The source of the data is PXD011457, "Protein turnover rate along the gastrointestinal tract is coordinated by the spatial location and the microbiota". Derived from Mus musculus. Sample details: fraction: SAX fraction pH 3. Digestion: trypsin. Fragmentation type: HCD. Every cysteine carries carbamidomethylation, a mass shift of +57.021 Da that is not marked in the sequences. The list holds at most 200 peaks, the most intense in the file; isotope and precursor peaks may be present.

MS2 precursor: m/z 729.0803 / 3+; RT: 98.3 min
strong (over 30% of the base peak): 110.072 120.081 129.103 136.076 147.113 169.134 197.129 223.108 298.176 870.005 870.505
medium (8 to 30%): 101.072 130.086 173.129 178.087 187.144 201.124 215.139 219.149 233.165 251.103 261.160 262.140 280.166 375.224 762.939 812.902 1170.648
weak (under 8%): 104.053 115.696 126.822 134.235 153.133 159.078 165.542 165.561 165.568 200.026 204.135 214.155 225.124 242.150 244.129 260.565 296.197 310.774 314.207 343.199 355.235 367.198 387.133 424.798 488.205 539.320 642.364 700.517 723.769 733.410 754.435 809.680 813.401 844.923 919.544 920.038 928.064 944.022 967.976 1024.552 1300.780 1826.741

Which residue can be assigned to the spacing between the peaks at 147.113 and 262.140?
Gap 115.027: aspartate (D), residue mass 115.027.

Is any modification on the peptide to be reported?
No, none to report.

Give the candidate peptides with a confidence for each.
{"SYPVTLQLLPDRSLQVLDK": 0.99}

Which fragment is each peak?
101.072: Imm-Q, 129.103: y1-H2O, 130.086: y1-NH3, 136.076: Imm-Y, 147.113: y1, 223.108: a2, 244.129: y2-H2O, 251.103: b2, 262.140: y2, 280.166: int PVT-H2O, 296.197: int VTL-H2O, 298.176: int PVT, 314.207: int VTL, 343.199: int TLQ, 355.235: int LQL, 375.224: y3, 539.320: int PVTLQ, 642.364: y11++, 754.435: y13-NH3++, 762.939: y13++, 870.005: y15++, 870.505: y15++ isotope, 919.544: y16++, 920.038: y16++ isotope, 1170.648: y10

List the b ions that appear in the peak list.
b2.

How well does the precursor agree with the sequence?
Taking 729.0791 as the calculated m/z, the error equals +1.7 ppm.